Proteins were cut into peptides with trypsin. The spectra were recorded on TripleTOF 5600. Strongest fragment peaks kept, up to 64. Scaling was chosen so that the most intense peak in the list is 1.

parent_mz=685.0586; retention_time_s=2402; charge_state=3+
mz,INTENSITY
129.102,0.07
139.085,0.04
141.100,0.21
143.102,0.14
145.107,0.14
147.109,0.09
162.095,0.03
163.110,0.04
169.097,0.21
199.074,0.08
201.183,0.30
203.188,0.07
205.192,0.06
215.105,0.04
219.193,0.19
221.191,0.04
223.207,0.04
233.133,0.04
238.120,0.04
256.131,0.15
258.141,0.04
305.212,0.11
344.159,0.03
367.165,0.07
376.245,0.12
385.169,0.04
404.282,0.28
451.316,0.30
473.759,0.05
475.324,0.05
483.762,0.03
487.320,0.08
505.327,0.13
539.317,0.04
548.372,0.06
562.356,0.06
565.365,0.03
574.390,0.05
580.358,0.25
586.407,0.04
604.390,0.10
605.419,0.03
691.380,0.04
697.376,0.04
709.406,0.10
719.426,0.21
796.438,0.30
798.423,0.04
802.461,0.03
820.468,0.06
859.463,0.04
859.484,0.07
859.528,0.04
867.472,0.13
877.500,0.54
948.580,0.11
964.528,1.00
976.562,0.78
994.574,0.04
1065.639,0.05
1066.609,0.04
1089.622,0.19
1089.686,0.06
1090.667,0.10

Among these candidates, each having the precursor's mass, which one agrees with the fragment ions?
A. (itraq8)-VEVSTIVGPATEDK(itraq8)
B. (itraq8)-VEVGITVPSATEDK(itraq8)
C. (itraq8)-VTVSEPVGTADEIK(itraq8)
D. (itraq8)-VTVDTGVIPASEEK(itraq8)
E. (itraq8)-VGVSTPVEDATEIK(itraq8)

It's D: (itraq8)-VTVDTGVIPASEEK(itraq8). b and y ions that find a matching peak: 7 for A, 4 for B, 5 for C, 14 for D and 2 for E.

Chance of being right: 0.99
Annotated peaks: 169.097 internal PA, 238.120 internal PAS-H2O, 256.131 internal PAS, 305.212 cleaved tag, 404.282 b1, 451.316 y1, 473.759 y6-H2O++, 487.320 b2-H2O, 505.327 b2, 539.317 y7++, 562.356 y2-H2O, 580.358 y2, 604.390 b3, 691.380 y3-H2O, 709.406 y3, 719.426 b4, 796.438 y4, 802.461 b5-H2O, 820.468 b5, 859.484 b6-H2O, 867.472 y5, 877.500 b6, 964.528 y6, 976.562 b7